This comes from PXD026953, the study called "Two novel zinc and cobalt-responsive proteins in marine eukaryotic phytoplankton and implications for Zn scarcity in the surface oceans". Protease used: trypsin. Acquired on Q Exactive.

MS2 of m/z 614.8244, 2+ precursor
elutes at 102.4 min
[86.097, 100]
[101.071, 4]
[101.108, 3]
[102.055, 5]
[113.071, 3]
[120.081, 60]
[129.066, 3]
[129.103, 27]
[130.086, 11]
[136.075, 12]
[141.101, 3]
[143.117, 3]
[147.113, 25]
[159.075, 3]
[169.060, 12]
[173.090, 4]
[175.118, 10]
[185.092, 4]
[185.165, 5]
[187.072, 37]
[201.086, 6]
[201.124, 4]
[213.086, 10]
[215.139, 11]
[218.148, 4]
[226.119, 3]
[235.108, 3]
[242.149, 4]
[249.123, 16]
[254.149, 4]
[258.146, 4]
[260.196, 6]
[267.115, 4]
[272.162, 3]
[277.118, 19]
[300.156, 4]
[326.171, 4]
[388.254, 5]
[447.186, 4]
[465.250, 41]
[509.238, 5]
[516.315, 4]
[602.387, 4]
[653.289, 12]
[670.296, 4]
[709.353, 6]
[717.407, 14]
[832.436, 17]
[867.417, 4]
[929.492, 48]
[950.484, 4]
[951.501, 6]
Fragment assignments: 147.11 (y1) | 260.20 (y2) | 388.25 (y3) | 602.39 (y5) | 717.41 (y6) | 832.44 (y7) | 929.49 (y8) | 465.25 (y8(2+)) | 187.07 (b2) | 300.16 (b3) | 129.10 (y1-H2O) | 130.09 (y1-NH3) | 169.06 (b2-H2O) | 102.06 (a1) | 159.08 (a2) | 272.16 (a3) | 185.09 (internal PD-CO) | 213.09 (internal PD) | 215.14 (internal TI) | 242.15 (internal IQ) | 326.17 (internal LPD) | 86.10 (immonium L/I) | 101.07 (immonium Q) | 101.11 (immonium K)
Best match: EGLPDDTIQIK - very strong
Mods: none
Elemental formula: C53H89N13O20
Theoretical neutral mass: 1227.6347 Da
Intensity explained: 65%
Backbone bonds with an ion: 8 of 10
Order not fixed by the main ion series: E1-G2, T7-I8